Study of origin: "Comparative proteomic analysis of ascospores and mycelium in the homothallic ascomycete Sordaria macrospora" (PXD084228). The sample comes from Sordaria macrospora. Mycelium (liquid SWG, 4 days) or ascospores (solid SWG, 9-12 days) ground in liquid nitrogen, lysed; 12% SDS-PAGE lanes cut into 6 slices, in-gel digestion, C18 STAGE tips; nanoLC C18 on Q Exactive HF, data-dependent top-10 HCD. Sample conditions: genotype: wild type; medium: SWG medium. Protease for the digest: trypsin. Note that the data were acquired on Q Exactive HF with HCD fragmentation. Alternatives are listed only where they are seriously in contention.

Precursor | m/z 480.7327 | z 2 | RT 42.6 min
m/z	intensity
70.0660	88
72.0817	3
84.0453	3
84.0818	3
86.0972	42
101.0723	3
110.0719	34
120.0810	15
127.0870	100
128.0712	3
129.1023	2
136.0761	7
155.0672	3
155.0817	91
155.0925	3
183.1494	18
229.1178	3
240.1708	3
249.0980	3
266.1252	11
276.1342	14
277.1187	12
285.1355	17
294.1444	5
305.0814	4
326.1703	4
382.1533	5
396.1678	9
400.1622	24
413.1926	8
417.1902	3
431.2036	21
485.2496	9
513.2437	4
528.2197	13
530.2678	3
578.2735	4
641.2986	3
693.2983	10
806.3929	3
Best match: GPIDFHQF
Certainty: 0.99
Also possible: none
PTMs: none
Molecular formula: C46H61N11O12
Mass error: +0.8 ppm
Backbone bonds with an ion: 5 of 7
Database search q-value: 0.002
Source protein: Thioredoxin domain-containing protein (SMACR_07435, A0A8S8ZLW2)
Protein positions: 26-33
Taxon: Sordaria macrospora
Observed mass: 959.451 Da
Specificity: one end was not made by the enzyme
Stretches of unproven order: G1-P2, Q7-F8
Peaks accounted for: [(294.1444, "y2"), (431.2036, "y3"), (578.2735, "y4"), (693.2983, "y5"), (806.3929, "y6"), (155.0817, "b2"), (530.2678, "b5"), (276.1342, "y2-H2O"), (277.1187, "y2-NH3"), (413.1926, "y3-H2O"), (127.0870, "a2"), (240.1708, "a3"), (229.1178, "int ID"), (266.1252, "int HQ"), (285.1355, "int FH"), (326.1703, "int PID"), (400.1622, "int DFH"), (513.2437, "int IDFH"), (528.2197, "int DFHQ"), (70.0660, "immonium P"), (84.0453, "immonium Q-NH3"), (86.0972, "immonium L/I"), (101.0723, "immonium Q"), (110.0719, "immonium H"), (120.0810, "immonium F")]